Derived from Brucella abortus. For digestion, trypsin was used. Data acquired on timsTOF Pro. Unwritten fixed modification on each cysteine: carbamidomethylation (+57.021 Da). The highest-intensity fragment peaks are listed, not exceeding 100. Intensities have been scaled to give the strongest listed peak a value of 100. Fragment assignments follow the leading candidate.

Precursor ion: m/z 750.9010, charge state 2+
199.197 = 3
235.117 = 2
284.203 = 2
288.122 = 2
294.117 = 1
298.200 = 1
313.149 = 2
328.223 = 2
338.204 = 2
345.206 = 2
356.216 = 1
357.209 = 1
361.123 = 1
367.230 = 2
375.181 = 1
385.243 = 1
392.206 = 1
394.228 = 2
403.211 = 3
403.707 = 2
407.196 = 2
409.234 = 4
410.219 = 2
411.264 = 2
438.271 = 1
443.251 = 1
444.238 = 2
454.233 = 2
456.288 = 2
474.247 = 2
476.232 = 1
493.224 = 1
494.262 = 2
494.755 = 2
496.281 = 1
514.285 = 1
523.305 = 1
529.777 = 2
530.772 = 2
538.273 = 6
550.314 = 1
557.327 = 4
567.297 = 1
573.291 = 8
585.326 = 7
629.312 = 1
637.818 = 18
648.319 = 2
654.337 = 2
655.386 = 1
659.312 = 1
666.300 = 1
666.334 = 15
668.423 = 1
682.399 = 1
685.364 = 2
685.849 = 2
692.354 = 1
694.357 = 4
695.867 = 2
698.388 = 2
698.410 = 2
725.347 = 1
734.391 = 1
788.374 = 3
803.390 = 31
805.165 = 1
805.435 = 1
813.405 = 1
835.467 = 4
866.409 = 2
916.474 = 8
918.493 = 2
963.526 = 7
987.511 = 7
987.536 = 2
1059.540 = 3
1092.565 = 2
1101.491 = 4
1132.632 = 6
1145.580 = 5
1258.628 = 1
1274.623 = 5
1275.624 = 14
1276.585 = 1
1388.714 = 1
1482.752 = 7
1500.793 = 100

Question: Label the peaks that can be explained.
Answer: 409.234 = y3 +PHR, 538.273 = y4 +E, 666.334 = y5 +Q, 803.390 = y6 +H, 916.474 = y7 +I, 987.511 = y8 +A, 494.262 = y8(2+), 529.777 = y9(2+) +A, 1145.580 = y10 +S, 573.291 = y10(2+), 1274.623 = y11 +E, 637.818 = y11(2+), 694.357 = y12(2+) +I, 356.216 = b3 +LIE, 443.251 = b4 +S, 514.285 = b5 +A, 585.326 = b6 +A, 698.410 = b7 +I, 835.467 = b8 +H, 963.526 = b9 +Q, 1092.565 = b10 +E, 392.206 = y3-NH3, 648.319 = y5-H2O, 685.849 = y12-NH3(2+), 338.204 = b3-H2O, 496.281 = b5-H2O, 328.223 = a3, 557.327 = a6, 1500.793 = prec, 235.117 = int. PH

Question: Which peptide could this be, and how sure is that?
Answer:
- LIESAAIHQEPHR, secure

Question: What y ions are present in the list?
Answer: y3, y4, y5, y6, y7, y8, y9, y10, y11 and y12.

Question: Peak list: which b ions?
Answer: b3, b4, b5, b6, b7, b8, b9 and b10.

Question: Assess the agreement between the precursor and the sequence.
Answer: The calculated value is m/z 750.8995, and the resulting error is +2.0 ppm.